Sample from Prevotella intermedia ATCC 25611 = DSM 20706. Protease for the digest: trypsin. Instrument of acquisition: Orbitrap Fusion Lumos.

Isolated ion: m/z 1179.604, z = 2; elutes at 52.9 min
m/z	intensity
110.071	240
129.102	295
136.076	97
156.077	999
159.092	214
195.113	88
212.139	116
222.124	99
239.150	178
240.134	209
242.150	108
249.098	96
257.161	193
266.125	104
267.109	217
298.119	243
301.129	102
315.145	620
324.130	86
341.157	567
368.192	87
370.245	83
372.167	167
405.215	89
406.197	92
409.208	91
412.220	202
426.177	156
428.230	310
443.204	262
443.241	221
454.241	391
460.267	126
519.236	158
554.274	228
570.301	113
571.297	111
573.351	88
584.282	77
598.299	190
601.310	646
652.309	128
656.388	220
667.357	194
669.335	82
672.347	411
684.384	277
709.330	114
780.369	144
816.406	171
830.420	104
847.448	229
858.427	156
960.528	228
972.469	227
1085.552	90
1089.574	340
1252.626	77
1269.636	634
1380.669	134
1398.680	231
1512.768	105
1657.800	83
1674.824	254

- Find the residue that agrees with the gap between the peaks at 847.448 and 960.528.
  Subtraction gives 113.080, which matches the residue mass of leucine or isoleucine (L/I) (113.084).

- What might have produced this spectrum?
  KQWQIYIEPSINWAFLGQH (secure)

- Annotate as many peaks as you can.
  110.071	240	imm(H)
129.102	295	none
136.076	97	imm(Y)
156.077	999	y1
159.092	214	imm(W)
195.113	88	none
212.139	116	none
222.124	99	none
239.150	178	b2-H2O
240.134	209	b2-NH3
242.150	108	internal QI
249.098	96	none
257.161	193	b2
266.125	104	y2-H2O
267.109	217	y2-NH3
298.119	243	none
301.129	102	internal NW
315.145	620	internal QW
324.130	86	y3-NH3
341.157	567	y3
368.192	87	none
370.245	83	none
372.167	167	internal NWA
405.215	89	internal QIY
406.197	92	internal YIE
409.208	91	none
412.220	202	internal PSIN
426.177	156	none
428.230	310	internal WQI
443.204	262	internal QWQ
443.241	221	b3
454.241	391	y4
460.267	126	none
519.236	158	internal NWAF
554.274	228	b4-NH3
570.301	113	none
571.297	111	b4
573.351	88	none
584.282	77	y5-NH3
598.299	190	internal PSINW
601.310	646	y5
652.309	128	none
656.388	220	a5
667.357	194	b5-NH3
669.335	82	internal PSINWA
672.347	411	y6
684.384	277	b5
709.330	114	none
780.369	144	none
816.406	171	none
830.420	104	b6-NH3
847.448	229	b6
858.427	156	y7
960.528	228	b7
972.469	227	y8
1085.552	90	y9
1089.574	340	b8
1252.626	77	none
1269.636	634	y11
1380.669	134	y12-H2O
1398.680	231	y12
1512.768	105	none
1657.800	83	y14-NH3
1674.824	254	y14

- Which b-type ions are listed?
  b2, b3, b4, b5, b6, b7 and b8.